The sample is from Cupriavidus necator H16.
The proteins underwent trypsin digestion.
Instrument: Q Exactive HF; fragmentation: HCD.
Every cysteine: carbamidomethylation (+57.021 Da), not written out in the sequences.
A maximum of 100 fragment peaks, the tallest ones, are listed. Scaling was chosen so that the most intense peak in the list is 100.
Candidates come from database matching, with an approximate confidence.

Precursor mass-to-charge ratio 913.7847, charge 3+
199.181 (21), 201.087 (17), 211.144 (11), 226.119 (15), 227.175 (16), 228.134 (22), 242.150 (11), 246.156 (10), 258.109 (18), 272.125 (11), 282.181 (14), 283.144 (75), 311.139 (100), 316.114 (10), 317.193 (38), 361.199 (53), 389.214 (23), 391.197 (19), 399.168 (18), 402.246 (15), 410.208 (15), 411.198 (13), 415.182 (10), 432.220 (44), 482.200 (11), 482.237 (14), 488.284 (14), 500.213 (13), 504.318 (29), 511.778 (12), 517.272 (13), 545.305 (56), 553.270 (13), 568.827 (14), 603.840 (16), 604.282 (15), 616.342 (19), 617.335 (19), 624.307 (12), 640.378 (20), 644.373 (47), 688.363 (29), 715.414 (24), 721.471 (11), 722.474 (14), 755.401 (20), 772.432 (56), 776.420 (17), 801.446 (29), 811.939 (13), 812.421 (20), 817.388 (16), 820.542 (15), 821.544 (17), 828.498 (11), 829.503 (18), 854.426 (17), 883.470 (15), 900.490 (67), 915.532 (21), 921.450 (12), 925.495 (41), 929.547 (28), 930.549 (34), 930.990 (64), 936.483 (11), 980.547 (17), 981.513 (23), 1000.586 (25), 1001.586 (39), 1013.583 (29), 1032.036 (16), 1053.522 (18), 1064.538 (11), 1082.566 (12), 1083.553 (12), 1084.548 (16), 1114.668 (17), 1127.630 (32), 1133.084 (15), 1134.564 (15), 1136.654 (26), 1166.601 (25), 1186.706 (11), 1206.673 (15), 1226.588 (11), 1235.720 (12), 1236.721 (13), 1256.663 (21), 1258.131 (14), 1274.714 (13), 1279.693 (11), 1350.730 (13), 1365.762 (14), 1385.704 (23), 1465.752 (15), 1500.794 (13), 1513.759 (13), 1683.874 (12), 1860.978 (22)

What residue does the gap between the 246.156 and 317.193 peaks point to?
They sit 71.037 apart, and that matches alanine (A) (residue mass 71.037).

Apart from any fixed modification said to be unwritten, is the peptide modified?
No reportable modification.

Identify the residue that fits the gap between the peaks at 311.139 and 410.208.
The difference is 99.069, which corresponds to valine (V), residue mass 99.068.

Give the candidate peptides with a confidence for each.
* YFVPDWTFGIQEENLQQVIDAAR	99%

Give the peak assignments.
ion	m/z
b2	311.139
a2	283.144
y8	900.490
y5	545.305
y7	772.432
y6	644.373
y4	432.220
y3	317.193
y9	1013.583
y12	1385.704
y11	1256.663
y7-NH3	755.401
internal PDW	399.168
internal DAA	258.109
b5-H2O	604.282
y8-NH3	883.470
b3	410.208
y13	1513.759
internal PDWT	500.213
y15	1683.874
b10	1226.588
y2	246.156